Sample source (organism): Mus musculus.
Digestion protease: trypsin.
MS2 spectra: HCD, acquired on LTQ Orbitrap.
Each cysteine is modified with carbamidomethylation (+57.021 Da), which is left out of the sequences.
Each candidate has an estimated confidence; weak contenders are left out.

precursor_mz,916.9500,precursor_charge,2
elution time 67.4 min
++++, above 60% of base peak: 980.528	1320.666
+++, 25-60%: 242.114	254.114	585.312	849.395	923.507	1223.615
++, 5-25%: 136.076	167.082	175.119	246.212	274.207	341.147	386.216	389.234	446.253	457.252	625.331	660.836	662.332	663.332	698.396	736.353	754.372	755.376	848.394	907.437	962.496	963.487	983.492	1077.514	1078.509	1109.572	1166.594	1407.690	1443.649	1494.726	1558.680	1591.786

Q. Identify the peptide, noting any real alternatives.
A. (+42.01)-AQPSSPGGEGPQLGAAGGPR
Confidence: high, 99%

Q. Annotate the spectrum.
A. y1 (175.119), y4 (386.216), y5 (457.252), y7 (585.312), y8 (698.396), y10 (923.507), y11 (980.528), y12 (1109.572), y13 (1166.594), y14 (1223.615), y15 (1320.666), y15++ (660.836), y16 (1407.690), y17 (1494.726), y18 (1591.786), b2 (242.114), internal-PGGE (341.147)

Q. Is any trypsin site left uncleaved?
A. No, none.

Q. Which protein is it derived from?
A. Spire type actin nucleation factor 1 (Spire1, A0A5H1ZRL1), residues 2 to 21.

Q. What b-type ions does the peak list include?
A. b2.